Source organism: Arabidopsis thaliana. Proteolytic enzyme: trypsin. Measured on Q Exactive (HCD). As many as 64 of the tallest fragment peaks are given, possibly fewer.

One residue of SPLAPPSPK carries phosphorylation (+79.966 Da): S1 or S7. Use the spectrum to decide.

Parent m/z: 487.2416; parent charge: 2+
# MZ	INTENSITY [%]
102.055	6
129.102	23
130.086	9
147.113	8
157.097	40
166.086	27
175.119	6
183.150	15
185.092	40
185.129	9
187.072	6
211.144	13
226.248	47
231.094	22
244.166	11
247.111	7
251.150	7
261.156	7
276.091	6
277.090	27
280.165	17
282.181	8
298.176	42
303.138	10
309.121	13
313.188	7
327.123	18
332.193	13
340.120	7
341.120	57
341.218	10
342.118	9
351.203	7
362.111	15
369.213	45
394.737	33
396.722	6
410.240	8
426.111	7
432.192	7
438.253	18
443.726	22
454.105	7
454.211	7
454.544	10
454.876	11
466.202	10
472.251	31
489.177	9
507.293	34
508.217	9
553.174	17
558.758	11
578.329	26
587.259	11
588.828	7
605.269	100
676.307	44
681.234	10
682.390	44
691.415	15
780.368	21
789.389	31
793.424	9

The peptide is SPLAPPS[+79.9663]PK; the site is S7. Judged by b4 at 369.213, y5 at 605.269 and y6 at 676.307, the fit is to S7 and not to S1.

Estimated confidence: 99%
Ion assignments:
- y1-H2O, 129.102
- y1-NH3, 130.086
- y1, 147.113
- a2, 157.097
- PL-CO internal, 183.150
- b2, 185.092
- LA internal, 185.129
- PL internal, 211.144
- y2, 244.166
- b3-H2O, 280.165
- PLA internal, 282.181
- b3, 298.176
- y5 2+, 303.138
- y3-H3PO4, 313.188
- a4, 341.218
- b4-H2O, 351.203
- PPS[+79.9663] internal, 362.111
- b4, 369.213
- y8-H3PO4 2+, 394.737
- y4-H3PO4, 410.240
- parent-H3PO4 2+, 438.253
- y8 2+, 443.726
- y5-H3PO4, 507.293
- y4, 508.217
- y6-H3PO4, 578.329
- y5-H2O, 587.259
- y5, 605.269
- y6, 676.307
- y7-H3PO4, 691.415
- y7, 789.389